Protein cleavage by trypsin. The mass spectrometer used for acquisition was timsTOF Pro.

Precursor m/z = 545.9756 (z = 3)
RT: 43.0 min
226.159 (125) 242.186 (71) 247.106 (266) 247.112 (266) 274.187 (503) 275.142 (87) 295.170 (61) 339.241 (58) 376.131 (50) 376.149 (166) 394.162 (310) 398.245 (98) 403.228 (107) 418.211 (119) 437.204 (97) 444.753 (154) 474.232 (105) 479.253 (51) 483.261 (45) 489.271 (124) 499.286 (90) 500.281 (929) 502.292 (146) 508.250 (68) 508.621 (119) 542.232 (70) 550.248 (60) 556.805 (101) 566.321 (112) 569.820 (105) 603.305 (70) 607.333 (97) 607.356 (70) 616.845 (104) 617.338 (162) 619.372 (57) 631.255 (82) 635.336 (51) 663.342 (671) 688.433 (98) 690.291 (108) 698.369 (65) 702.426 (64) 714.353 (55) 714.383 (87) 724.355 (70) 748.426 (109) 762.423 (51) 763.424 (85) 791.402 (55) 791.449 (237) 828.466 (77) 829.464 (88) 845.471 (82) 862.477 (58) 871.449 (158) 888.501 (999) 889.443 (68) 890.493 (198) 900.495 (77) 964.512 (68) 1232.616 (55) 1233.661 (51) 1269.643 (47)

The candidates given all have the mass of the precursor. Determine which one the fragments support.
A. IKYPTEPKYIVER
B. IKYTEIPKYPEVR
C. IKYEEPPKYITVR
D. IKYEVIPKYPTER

Candidate B. Matched b and y ions by option: 3 for A, 12 for B, 3 for C and 2 for D.

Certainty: secure
Ion assignments: 888.501 y7, 500.281 y4, 663.342 y5, 274.187 y2, 394.162 internal YTE, 791.449 y6, 376.149 internal YTE-H2O, 617.338 b10++, 444.753 y7++, 489.271 b4-NH3, 748.426 b6, 403.228 y3, 556.805 y9-H2O++, 607.333 y10-H2O++, 714.383 internal PKYPEV, 845.471 b7, 828.466 b7-NH3, 242.186 b2, 635.336 b5, 483.261 y4-NH3